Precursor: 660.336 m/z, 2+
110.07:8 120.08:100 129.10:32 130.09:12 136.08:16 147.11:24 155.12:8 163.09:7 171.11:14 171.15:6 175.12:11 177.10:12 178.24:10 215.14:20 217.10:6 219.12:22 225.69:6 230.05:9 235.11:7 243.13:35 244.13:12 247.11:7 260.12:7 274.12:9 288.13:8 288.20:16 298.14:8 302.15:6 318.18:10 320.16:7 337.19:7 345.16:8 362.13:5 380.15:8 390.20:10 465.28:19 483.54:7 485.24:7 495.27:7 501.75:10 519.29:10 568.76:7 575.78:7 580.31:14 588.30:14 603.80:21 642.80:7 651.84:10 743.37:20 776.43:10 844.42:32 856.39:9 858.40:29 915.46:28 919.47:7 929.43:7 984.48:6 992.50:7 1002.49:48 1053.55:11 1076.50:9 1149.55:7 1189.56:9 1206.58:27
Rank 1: IGFSATYDKW[+3.9949]K
Match confidence: highly likely, 90%
Could also be: none close
Modifications: oxidation to kynurenine on W10; Bonds covered: 10 of 10; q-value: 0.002; Stretches of unproven order: none
Peak labels: 120.08: imm. F; 129.10: y1-H2O; 130.09: y1-NH3; 136.08: imm. Y; 147.11: y1; 171.11: b2; 217.10: int FS-H2O; 235.11: int FS; 244.13: int DK; 260.12: int SAT; 318.18: b3; 320.16: y2-NH3; 337.19: y2; 380.15: int TYD; 465.28: y3; 501.75: y8++; 580.31: y4; 603.80: y10++; 743.37: y5; 844.42: y6; 915.46: y7; 984.48: y8-H2O; 1002.49: y8; 1189.56: y10-NH3; 1206.58: y10

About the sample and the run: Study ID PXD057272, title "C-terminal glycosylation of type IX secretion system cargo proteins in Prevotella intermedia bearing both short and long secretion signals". Sample species: Prevotella intermedia ATCC 25611 = DSM 20706. Conditions of this sample: strain: ATCC 25611; medium: brain-heart infusion and tryptic soy broth with hemin, vitamin K and cysteine; time: 24 h growth. Proteins were proteolysed with trypsin. Instrument used: Orbitrap Fusion Lumos.